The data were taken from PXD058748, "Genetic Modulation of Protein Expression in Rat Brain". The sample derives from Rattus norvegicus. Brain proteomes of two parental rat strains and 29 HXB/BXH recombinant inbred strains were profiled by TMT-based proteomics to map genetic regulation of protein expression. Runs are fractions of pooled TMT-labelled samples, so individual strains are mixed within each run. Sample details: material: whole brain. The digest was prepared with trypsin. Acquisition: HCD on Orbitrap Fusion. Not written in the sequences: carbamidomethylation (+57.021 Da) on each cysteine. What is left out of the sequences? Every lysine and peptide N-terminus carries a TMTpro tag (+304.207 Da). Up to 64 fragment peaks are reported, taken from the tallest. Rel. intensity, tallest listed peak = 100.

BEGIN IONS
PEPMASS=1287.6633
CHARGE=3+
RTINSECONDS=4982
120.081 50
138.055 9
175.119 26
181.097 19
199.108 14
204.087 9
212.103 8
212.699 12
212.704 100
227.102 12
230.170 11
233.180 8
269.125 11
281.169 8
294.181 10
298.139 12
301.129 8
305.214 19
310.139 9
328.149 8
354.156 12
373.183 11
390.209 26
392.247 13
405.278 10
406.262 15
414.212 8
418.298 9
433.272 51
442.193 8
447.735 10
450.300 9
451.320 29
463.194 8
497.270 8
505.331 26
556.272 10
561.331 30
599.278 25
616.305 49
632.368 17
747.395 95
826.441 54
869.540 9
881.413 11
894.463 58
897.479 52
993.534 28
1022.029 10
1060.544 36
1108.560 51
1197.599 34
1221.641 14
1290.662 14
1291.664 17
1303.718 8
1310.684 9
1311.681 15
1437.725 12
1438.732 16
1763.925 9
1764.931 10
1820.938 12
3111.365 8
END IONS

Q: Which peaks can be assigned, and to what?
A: 175.119: y1 +R, 390.209: y3 +TN, 616.305: y5 +PE, 826.441: y7 +PI, 897.479: y8 +A, 1060.544: y9 +Y, 1197.599: y10 +H, 1310.684: y11 +I, 433.272: b1 +Q, 561.331: b2 +Q, 632.368: b3 +A, 747.395: b4 +D, 894.463: b5 +F, 993.534: b6 +V, 1108.560: b7 +D, 1221.641: b8 +L, 373.183: y3-NH3, 599.278: y5-NH3, 1290.662: b9-H2O, 1437.725: b10-H2O, 405.278: a1, 181.097: internal-PT-H2O, 199.108: internal-PT, 212.103: internal-PN, 227.102: internal-PE, 269.125: internal-GPN, 301.129: internal-HY, 310.139: internal-PET-H2O, 328.149: internal-PET, 414.212: internal-IHY, 442.193: internal-PETN, 120.081: immonium F, 305.214: cleaved tag, 1291.664: b9-H2O isotope, 1438.732: b10-H2O isotope

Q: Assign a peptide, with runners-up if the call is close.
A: QQADFVDLSFPTISSTGPNGAIIHYAPIPETNR
Match probability: 99%
Could also be: n/a

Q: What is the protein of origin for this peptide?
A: Xaa-Pro aminopeptidase 1 (Xpnpep1, O54975), residues 372 to 404.

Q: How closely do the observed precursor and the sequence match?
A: m/z calculated: 1287.6641. Resulting error: -0.6 ppm.

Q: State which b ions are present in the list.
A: b1, b2, b3, b4, b5, b6, b7 and b8.